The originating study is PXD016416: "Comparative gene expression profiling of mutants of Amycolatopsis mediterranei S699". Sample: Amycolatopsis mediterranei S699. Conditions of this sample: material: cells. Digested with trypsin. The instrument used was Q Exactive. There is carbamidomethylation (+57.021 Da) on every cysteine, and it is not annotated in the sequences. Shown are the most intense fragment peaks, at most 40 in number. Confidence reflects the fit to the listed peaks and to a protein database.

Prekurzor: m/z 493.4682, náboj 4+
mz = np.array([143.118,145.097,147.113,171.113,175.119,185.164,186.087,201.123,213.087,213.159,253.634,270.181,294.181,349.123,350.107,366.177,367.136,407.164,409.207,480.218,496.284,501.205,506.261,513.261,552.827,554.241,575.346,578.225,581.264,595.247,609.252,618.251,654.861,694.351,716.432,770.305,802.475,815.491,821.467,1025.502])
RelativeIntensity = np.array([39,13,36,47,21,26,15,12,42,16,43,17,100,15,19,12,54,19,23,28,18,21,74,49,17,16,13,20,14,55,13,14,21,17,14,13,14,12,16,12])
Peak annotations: y1 (147.113), y2 (294.181), y3 (409.207), y4 (506.261), y4++ (253.634), y15+++ (581.264), b3 (367.136), b4 (480.218), b5 (595.247), b9++ (501.205), b11++ (618.251), b3-H2O (349.123), b3-NH3 (350.107), b5-NH3 (578.225), b11-H2O++ (609.252), internal DP (213.087), internal HID (366.177), internal PGDH (407.164)
Peptide call: DNHIDPGDHFSETPDFK
Est. probability: 0.99
Modifications: none
Calculated mass: 1969.8442 Da
Share of listed intensity explained: 58%
Bonds covered: 10 of 16
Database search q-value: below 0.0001
Protein: nicotinamidase (RAM_39660, A0A9R0P536)
Location: 49-65
Species: Amycolatopsis mediterranei
Measured neutral mass: 1969.844 Da